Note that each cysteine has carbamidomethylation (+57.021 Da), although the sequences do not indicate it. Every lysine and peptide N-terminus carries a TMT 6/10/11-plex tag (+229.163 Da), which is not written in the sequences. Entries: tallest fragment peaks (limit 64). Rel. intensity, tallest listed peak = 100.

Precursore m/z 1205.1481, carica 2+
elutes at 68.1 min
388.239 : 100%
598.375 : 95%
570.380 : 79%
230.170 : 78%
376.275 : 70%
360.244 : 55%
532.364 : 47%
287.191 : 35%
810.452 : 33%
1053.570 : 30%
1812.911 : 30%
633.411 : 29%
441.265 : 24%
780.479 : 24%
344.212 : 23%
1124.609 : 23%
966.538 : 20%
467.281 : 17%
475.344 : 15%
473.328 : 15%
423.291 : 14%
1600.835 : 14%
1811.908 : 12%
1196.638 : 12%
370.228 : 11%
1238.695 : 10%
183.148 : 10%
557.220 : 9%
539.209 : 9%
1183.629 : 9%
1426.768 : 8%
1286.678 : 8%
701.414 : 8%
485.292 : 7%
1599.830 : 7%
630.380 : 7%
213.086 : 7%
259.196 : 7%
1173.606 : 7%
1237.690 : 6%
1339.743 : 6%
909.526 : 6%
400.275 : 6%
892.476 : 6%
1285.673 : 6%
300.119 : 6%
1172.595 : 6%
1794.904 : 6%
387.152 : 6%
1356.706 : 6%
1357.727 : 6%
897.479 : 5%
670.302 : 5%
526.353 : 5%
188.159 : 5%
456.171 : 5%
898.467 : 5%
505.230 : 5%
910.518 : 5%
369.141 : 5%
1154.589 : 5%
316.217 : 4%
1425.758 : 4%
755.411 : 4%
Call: GTPIPDSSSTLASGEFTGVK
Conf.: 99%
Other possibilities: nothing close
Theoretical neutral mass: 2408.2841 Da | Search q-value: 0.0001 | Source protein: Epidermal growth factor receptor substrate 15-like 1 (Eps15l1, Q60902) | Species: Mus musculus
Assignments:
388.239 : 100% [b2]
598.375 : 95% [b4]
570.380 : 79% [a4]
230.170 : 78% [intact tag]
376.275 : 70% [y1]
360.244 : 55% [a2]
532.364 : 47% [y3]
287.191 : 35% [b1]
810.452 : 33% [b6]
1053.570 : 30% [y8]
1812.911 : 30% [n/a]
633.411 : 29% [y4]
441.265 : 24% [n/a]
780.479 : 24% [y5]
344.212 : 23% [n/a]
1124.609 : 23% [y9]
966.538 : 20% [y7]
467.281 : 17% [b3-H2O]
475.344 : 15% [y2]
473.328 : 15% [n/a]
423.291 : 14% [n/a]
1600.835 : 14% [n/a]
1811.908 : 12% [y16]
1196.638 : 12% [precursor-NH3^2]
370.228 : 11% [b2-H2O]
1238.695 : 10% [n/a]
183.148 : 10% [n/a]
557.220 : 9% [n/a]
539.209 : 9% [n/a]
1183.629 : 9% [n/a]
1426.768 : 8% [n/a]
1286.678 : 8% [b11+i]
701.414 : 8% [n/a]
485.292 : 7% [b3]
1599.830 : 7% [y14]
630.380 : 7% [n/a]
213.086 : 7% [int PD]
259.196 : 7% [a1]
1173.606 : 7% [b10+i]
1237.690 : 6% [y10]
1339.743 : 6% [n/a]
909.526 : 6% [y6]
400.275 : 6% [n/a]
892.476 : 6% [n/a]
1285.673 : 6% [b11]
300.119 : 6% [int PDS]
1172.595 : 6% [b10]
1794.904 : 6% [y16-NH3]
387.152 : 6% [int PDSS]
1356.706 : 6% [b12]
1357.727 : 6% [n/a]
897.479 : 5% [b7]
670.302 : 5% [n/a]
526.353 : 5% [n/a]
188.159 : 5% [n/a]
456.171 : 5% [n/a]
898.467 : 5% [n/a]
505.230 : 5% [n/a]
910.518 : 5% [n/a]
369.141 : 5% [n/a]
1154.589 : 5% [b10-H2O]
316.217 : 4% [n/a]
1425.758 : 4% [y12]
755.411 : 4% [n/a]

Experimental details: The study covers Homo sapiens and Mus musculus. Recorded for this sample: method: TMT isobaric labelling, high pH reversed-phase fractionation, nanoLC-MS/MS DDA; fraction: fraction 11. For digestion, trypsin was used. Fragmentation by HCD.